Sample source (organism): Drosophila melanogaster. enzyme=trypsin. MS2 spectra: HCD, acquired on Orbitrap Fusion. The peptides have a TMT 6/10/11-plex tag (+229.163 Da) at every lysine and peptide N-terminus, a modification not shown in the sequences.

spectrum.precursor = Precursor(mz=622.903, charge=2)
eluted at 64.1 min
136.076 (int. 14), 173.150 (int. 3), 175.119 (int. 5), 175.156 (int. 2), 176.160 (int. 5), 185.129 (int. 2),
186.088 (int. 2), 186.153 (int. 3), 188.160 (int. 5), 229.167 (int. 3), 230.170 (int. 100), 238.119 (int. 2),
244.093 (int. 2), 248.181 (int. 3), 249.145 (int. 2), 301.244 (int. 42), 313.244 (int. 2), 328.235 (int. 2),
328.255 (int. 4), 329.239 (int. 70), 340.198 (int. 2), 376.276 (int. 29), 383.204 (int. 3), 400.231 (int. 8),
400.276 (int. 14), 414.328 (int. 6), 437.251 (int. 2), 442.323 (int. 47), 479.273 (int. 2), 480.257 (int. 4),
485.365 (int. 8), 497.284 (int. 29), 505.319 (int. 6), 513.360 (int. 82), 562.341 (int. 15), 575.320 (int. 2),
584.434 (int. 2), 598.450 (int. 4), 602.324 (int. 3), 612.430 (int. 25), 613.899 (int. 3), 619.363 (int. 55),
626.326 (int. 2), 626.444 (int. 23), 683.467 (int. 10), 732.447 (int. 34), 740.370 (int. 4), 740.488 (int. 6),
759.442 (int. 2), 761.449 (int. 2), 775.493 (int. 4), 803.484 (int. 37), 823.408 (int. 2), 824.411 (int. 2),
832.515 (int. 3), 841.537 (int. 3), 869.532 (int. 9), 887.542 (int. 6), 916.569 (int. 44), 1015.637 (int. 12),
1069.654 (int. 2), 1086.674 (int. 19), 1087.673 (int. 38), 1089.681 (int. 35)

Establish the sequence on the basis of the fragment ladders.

A neutral mass of 1243.791 Da follows from the precursor at m/z 622.903 with charge 2+.

y ions in order from the C-terminus, measured from water plus a proton (19.018):
y1 376.276: +357.258 = K(+229.16)
y2 505.319: +129.043 = E
y3 562.341: +57.022 = G
y4 619.363: +57.022 = G
y5 732.447: +113.084 = L/I
y6 803.484: +71.037 = A
y7 916.569: +113.085 = L/I
How far from the last y ion to MH+? 328.23 = V with the terminal +229.16

b ladder, read from the N-terminal end, beginning with a proton (1.007):
b1 329.239: +328.232 = V with the terminal +229.16
b2 442.323: +113.084 = L/I
b3 513.360: +71.037 = A
b4 626.444: +113.084 = L/I
b5 683.467: +57.023 = G
b6 740.488: +57.021 = G
b7 869.532: +129.044 = E
Gap from the last b ion to MH+ - H2O: 357.26 = K(+229.16)

The peptide comes out as VLALGGEK, calculated mass 1243.791 Da. Caveat: nothing in these steps tells L from I.

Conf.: near certain, 99%
Ion assignments: 230.170 whole tag, 513.360 b(3), 329.239 b(1), 619.363 y(4), 442.323 b(2), 916.569 y(7), 301.244 a(1), 803.484 y(6), 732.447 y(5), 376.276 y(1), 626.444 b(4), 562.341 y(3), 683.467 b(5), 869.532 b(7), 485.365 a(3), 505.319 y(2), 414.328 a(2), 740.488 b(6), 598.450 a(4), 841.537 a(7), 613.899 parent-H2O^2, 244.093 internal-GGE, 185.129 internal-LA